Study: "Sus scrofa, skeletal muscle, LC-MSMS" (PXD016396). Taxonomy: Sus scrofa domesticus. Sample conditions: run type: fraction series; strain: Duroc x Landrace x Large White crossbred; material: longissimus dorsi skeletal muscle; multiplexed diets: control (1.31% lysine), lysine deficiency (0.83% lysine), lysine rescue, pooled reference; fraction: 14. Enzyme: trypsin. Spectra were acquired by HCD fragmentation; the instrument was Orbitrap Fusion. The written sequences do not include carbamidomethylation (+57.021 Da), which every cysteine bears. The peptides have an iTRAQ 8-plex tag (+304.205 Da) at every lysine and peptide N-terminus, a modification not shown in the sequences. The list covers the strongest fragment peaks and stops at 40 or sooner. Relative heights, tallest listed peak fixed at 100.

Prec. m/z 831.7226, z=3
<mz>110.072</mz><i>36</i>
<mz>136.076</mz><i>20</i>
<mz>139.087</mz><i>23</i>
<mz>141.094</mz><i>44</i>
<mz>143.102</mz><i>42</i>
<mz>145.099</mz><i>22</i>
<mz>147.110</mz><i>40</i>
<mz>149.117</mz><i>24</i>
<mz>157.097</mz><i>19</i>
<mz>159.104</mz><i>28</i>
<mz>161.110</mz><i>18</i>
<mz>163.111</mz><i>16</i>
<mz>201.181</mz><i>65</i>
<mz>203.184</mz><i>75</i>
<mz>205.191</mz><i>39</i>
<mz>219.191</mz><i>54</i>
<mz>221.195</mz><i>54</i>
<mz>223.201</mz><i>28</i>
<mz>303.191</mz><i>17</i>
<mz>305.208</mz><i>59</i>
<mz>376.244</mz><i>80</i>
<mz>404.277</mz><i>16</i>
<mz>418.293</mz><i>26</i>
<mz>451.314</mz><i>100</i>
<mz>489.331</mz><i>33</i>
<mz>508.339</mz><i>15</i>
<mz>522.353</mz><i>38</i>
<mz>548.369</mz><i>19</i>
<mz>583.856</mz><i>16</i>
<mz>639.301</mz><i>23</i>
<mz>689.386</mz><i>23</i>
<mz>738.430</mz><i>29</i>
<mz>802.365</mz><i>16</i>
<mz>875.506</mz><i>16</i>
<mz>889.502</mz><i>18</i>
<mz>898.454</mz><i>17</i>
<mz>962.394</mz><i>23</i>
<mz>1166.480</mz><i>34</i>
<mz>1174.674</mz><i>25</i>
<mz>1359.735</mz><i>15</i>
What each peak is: 451.31 y1, 305.21 intact tag, 522.35 y2, 1166.48 b7, 738.43 y4, 639.30 b3, 962.39 b5, 136.08 Imm-Y, 898.45 y5, 802.37 b4
Proposed sequence: SSCYCFGVTTQCSEAK
ID confidence: 99%
Not ruled out: none found
Modified residues: only the fixed ones
Formula: C90[13C]14H165N27[15N]2O35S3
Calculated monoisotopic mass: 2492.1595 Da
Share of listed intensity explained: 27%
Cleavages seen: 8 of 15
Precursor neutral mass: 2492.146 Da
Residues whose order the peaks leave open: S1-C3, F6-G7, V8-Q11, S13-E14